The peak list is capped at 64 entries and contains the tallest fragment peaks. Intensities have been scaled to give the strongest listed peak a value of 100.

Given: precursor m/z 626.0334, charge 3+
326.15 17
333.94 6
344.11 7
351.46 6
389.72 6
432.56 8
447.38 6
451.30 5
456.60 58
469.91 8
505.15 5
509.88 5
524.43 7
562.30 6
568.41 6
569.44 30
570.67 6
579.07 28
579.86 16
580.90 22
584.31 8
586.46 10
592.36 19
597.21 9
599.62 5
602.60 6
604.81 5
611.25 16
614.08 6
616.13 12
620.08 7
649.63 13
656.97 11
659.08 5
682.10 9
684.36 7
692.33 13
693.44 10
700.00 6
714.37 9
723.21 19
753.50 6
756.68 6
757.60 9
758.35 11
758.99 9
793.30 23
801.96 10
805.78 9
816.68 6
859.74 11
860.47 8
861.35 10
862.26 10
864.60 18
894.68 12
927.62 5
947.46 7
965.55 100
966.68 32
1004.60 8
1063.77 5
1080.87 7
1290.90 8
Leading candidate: (tmt)-SIRPLDTATIFASVR
Est. probability: 99%
Alternative assignments: none
Formula: C81[13C]4H143N22[15N]O24
Calculated mass: 1875.0781 Da
Bond coverage: 9 of 14
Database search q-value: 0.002
Protein's organism: Drosophila melanogaster
Observed mass: 1875.078 Da
Order not shown by the fragments: S1-R3, L5-D6, A8-T9, V14-R15
Fragment assignments: 579.07 y5+; 692.33 y6+; 864.60 y8+; 965.55 y9+; 597.21 y11++; 586.46 b3+; 456.60 b6++; 649.63 b10++; 723.21 b11++; 758.35 b12++; 801.96 b13++; 344.11 y3-NH3+; 562.30 y5-NH3+; 947.46 y9-H2O+; 568.41 b3-H2O+; 432.56 y8++ or y4+; 584.31 b9-NH3++ or b9-H2O++; 620.08 p-H2O+++; 966.68 y9+ M+1

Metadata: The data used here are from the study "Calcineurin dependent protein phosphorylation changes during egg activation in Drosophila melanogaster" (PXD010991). The sample material stems from Drosophila melanogaster. Experimental condition: material: mature oocytes and activated unfertilized eggs (mixed in TMT set); extract: global proteome (high-pH reversed-phase fractions combined); mixed conditions: control and calcineurin-perturbed germline, oocyte and activated egg. Cleavage enzyme: trypsin. Which instrument? Orbitrap Fusion. MS2 resolution: low (0.5 m/z tolerance).